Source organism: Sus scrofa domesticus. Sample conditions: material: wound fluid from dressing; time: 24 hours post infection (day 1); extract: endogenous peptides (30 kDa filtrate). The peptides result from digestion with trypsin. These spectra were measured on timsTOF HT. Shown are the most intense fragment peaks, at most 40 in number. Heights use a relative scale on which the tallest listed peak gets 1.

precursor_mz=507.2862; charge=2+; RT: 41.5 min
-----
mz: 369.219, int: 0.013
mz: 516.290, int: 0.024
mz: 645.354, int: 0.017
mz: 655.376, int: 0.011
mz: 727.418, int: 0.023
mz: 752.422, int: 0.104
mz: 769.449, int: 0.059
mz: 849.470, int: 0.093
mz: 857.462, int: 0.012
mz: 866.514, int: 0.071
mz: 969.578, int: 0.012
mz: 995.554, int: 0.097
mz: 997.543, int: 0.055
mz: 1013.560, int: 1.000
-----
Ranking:
- FPPRFPPR [0.99]
Chemical formula: C50H72N14O9; Bond coverage: 4 of 7; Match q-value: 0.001; Neutral mass: 1012.558 Da; Specificity: one end was not made by the enzyme
Fragment assignments: 369.219 (y3 +PPR), 516.290 (y4 +F), 769.449 (y6 +PR), 866.514 (y7 +P), 645.354 (b5), 655.376 (y5-NH3), 752.422 (y6-NH3), 849.470 (y7-NH3)